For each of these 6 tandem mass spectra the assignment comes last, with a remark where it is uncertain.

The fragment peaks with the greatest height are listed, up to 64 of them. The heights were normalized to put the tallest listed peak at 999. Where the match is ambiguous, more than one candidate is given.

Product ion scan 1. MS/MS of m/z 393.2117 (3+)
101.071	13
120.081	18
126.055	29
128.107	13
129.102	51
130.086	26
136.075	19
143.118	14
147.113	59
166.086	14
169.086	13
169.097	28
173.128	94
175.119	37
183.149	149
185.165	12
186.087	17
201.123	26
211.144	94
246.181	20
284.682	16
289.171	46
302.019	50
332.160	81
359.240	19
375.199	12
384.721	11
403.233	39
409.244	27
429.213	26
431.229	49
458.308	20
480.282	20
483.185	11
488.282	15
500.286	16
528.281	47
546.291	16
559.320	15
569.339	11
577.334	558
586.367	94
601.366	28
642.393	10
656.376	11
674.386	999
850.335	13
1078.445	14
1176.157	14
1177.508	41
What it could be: unidentified

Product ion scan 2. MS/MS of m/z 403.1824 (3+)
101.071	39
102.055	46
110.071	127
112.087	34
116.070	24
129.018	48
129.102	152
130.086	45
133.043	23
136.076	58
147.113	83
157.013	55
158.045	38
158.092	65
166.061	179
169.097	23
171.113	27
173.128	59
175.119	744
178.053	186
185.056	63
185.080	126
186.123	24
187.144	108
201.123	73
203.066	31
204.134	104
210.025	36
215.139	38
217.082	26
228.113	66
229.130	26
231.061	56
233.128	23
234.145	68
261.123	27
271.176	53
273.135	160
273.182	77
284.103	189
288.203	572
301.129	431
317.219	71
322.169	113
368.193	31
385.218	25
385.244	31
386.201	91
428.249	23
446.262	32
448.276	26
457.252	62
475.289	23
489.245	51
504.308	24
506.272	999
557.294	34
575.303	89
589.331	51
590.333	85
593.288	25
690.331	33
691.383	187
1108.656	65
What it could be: no reliable match

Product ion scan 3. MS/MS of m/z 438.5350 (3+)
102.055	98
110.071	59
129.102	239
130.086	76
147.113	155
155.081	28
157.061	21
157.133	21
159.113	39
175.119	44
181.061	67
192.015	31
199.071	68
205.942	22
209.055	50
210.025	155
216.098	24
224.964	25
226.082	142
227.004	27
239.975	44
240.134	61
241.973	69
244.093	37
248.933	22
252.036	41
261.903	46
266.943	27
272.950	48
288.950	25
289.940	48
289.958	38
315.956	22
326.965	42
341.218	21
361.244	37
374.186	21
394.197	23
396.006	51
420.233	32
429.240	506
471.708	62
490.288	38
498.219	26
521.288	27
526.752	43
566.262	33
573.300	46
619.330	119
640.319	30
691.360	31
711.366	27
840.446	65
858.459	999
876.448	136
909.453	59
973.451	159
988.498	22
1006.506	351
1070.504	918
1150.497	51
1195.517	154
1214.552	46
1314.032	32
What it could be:
1. ENPGEHEAM[+15.9949]RK: favoured, 70%
Peak annotations: 1070.504: y9+; 1006.506: y9-CH4SO+; 129.102: y1-H2O+; 973.451: y8+; 147.113: y1+; 226.082: b2-H2O+; 102.055: a1+; 130.086: y1-NH3+; 110.071: immonium H; 909.453: y8-CH4SO+; 526.752: y9-H2O++; 244.093: b2+; 521.288: y4+; 216.098: a2+; 394.197: y6++

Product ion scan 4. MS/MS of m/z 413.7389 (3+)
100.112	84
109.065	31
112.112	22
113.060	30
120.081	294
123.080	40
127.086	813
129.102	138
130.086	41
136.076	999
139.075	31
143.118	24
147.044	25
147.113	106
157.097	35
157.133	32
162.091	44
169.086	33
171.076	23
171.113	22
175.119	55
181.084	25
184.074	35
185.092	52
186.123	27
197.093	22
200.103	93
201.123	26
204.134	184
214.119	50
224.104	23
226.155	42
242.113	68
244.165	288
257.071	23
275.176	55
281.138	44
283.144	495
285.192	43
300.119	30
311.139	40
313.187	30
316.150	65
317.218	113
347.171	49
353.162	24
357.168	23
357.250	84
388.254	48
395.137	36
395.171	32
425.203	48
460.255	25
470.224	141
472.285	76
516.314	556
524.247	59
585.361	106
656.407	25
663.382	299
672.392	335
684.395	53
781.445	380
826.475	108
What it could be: no peptide assigned

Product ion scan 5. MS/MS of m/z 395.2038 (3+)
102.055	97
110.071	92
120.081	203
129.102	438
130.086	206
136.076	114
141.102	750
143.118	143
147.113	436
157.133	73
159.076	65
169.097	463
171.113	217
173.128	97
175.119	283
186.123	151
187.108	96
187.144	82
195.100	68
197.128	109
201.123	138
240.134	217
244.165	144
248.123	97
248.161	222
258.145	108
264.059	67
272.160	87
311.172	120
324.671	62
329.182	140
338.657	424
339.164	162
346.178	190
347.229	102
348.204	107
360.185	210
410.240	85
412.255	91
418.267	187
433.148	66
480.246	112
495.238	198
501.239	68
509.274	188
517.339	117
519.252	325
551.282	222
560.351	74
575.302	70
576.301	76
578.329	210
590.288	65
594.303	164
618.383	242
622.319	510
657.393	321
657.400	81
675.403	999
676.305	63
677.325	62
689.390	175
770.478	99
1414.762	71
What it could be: unknown

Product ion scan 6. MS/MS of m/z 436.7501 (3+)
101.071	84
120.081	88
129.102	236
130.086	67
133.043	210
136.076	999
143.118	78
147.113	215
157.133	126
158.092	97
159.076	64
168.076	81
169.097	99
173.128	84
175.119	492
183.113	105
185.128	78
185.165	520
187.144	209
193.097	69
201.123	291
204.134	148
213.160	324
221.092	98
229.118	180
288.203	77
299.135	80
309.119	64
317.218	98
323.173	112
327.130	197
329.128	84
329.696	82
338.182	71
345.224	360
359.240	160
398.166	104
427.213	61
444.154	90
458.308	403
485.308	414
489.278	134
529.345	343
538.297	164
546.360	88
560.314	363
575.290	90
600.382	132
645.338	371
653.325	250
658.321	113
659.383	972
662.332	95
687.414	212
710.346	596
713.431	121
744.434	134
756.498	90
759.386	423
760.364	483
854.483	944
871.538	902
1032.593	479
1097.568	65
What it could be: not identified

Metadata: Origin (species): Nicotiana benthamiana. Digestion was done with trypsin. The software merged each recognised isotope cluster into one peak at charge 1.